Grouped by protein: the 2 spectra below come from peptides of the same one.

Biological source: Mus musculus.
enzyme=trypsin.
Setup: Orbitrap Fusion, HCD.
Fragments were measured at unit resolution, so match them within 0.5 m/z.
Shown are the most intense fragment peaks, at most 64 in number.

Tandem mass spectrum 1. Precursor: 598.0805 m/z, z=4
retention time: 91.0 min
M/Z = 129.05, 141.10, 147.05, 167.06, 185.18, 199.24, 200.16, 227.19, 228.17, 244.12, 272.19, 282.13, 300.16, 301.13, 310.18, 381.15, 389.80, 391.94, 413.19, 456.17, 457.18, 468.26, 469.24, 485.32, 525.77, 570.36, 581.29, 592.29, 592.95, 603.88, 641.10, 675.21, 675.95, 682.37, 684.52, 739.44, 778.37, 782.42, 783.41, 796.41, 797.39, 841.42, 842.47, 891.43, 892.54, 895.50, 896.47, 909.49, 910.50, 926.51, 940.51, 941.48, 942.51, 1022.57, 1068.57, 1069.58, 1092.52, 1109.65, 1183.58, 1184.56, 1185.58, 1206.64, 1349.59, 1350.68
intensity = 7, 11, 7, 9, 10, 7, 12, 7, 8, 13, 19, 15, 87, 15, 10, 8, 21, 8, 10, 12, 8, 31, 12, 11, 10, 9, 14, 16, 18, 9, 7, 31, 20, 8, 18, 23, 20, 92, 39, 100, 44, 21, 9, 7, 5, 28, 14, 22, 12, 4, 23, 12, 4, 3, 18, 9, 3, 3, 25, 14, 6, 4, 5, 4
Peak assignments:
y1-18 129.05
y1 147.05
y2 310.18
y3 381.15
y4 468.26
y4 13C 469.24
b5 485.32
y5 581.29
b11^2+ 592.29
y12^2+ 603.88
b12^2+ 641.10
b13-18^2+ 675.21
y6 682.37
b13^2+ 684.52
y7 739.44
y8-18 778.37
y8 796.41
b8 841.42
b8 13C 842.47
y9-18 891.43
y9 909.49
y9 13C 910.50
b9 940.51
b9 13C 941.48
y10 1022.57
b10 1068.57
b10 13C 1069.58
y11-17 1092.52
y11 1109.65
b11 1183.58
b11 13C 1184.56
y12 1206.64
b13-18 1349.59
Proposed peptides:
* SGINLKDLVQDPSLLGGTISAYK | firm, 99%

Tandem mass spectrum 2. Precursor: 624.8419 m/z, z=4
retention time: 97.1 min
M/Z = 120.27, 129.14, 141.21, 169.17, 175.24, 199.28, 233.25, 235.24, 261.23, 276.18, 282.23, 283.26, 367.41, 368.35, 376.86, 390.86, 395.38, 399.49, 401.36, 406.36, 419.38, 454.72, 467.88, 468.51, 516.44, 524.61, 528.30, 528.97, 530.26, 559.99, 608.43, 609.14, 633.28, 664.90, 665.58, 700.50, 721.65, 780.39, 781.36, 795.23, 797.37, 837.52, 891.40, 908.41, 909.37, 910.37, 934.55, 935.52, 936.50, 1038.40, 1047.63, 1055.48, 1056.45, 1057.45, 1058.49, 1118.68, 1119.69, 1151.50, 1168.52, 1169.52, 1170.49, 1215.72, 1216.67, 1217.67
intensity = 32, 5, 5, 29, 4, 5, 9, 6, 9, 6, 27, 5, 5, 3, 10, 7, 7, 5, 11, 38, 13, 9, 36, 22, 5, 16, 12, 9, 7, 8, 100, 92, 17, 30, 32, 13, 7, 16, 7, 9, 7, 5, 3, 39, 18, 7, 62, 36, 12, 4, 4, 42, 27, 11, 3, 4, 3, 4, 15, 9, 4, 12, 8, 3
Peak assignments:
imm(F) 120.27
b2-17 169.17
y1 175.24
b7^2+ 390.86
y3 401.36
y11^3+ 406.36
y7^2+ 419.38
b8^2+ 454.72
y8^2+ 467.88
y4 516.44
b9^2+ 528.30
b5 530.26
y10^2+ 559.99
y11^2+ 608.43
b6 633.28
y12^2+ 664.90
y6 700.50
y13^2+ 721.65
b7 780.39
b7 13C 781.36
y14^2+ 795.23
y7 837.52
b8-17 891.40
b8 908.41
b8 13C 909.37
y8 934.55
y8 13C 935.52
b9-17 1038.40
y9 1047.63
b9 1055.48
b9 13C 1056.45
y10 1118.68
y10 13C 1119.69
b10-17 1151.50
b10 1168.52
b10 13C 1169.52
y11 1215.72
y11 13C 1216.67
Proposed peptides:
* KGSQECFQFILPALPHAIDLLR | firm, 99%

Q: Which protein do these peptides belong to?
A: Gephyrin (Gphn, Q8BUV3).

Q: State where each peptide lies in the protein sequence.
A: SGINLKDLVQDPSLLGGTISAYK (35-57), KGSQECFQFILPALPHAIDLLR (149-170).

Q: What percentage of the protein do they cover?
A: The sequence coverage is 45 of 769 residues, equal to 6%.